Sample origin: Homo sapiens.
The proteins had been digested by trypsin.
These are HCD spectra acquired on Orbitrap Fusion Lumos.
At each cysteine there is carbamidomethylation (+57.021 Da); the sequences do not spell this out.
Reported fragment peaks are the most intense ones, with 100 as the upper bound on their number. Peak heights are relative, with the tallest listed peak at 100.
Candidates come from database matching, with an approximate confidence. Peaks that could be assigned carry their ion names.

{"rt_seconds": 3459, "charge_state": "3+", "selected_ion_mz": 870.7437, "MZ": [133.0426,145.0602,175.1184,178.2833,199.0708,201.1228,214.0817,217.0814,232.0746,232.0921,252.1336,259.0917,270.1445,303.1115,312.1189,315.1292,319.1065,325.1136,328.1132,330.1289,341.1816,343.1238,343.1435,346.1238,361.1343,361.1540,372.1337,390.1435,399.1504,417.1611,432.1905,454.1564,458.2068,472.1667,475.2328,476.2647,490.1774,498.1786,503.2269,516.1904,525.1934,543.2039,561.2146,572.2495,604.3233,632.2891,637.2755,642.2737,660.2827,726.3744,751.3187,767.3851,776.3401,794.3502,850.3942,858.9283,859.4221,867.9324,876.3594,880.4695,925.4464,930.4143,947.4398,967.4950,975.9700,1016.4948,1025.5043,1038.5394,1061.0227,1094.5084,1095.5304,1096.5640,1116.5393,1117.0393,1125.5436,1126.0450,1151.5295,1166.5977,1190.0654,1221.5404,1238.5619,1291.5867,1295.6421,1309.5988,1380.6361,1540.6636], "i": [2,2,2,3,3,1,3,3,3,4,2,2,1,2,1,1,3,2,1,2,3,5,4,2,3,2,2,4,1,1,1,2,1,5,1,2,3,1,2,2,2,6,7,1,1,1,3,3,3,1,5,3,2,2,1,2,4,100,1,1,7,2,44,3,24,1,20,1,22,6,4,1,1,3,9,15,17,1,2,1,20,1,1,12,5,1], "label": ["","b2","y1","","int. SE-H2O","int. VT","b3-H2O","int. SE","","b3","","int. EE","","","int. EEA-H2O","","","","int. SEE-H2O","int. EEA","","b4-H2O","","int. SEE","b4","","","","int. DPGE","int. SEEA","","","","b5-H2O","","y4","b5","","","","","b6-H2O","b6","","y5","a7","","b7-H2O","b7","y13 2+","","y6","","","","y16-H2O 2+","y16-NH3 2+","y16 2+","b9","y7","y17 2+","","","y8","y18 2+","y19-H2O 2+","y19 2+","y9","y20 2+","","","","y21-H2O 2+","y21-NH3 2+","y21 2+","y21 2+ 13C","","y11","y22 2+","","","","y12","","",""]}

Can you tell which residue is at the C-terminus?
Arginine, written R.

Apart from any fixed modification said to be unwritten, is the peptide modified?
The answer is no.

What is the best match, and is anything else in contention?
SGSEEAVTDPGEREAGASLYQGLMR [99%]

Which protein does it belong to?
Piezo-type mechanosensitive ion channel component 1 (PIEZO1, Q92508), residues 1619 to 1643.

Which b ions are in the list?
b2, b3, b4, b5, b6, b7 and b9.